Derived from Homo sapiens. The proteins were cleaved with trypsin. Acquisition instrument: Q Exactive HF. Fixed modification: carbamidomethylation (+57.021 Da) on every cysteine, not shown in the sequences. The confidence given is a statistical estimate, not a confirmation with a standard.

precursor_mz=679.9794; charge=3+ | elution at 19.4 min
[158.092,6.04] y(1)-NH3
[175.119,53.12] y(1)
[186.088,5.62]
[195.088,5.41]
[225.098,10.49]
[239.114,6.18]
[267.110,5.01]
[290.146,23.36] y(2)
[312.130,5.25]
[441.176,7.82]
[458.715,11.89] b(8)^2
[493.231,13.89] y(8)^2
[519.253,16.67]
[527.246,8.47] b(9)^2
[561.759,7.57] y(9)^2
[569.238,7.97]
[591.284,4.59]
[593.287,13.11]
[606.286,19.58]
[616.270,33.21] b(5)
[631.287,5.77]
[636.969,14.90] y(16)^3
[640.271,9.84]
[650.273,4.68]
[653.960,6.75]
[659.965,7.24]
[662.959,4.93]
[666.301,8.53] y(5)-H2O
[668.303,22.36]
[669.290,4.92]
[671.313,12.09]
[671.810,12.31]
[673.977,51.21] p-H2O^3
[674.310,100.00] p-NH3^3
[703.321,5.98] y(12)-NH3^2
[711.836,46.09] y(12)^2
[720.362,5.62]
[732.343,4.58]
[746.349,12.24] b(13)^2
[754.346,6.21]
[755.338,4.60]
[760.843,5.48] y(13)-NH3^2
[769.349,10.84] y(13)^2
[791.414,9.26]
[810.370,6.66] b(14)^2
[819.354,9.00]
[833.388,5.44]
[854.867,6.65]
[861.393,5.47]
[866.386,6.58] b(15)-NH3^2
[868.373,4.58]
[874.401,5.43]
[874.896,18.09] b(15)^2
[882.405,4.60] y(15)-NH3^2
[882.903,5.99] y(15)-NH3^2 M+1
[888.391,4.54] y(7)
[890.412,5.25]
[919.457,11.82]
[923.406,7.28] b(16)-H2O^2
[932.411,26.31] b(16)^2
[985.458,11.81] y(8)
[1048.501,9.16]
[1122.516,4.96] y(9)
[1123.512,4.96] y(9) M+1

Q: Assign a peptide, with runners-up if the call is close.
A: EQSRDGSRHPGFHQEDR - almost certain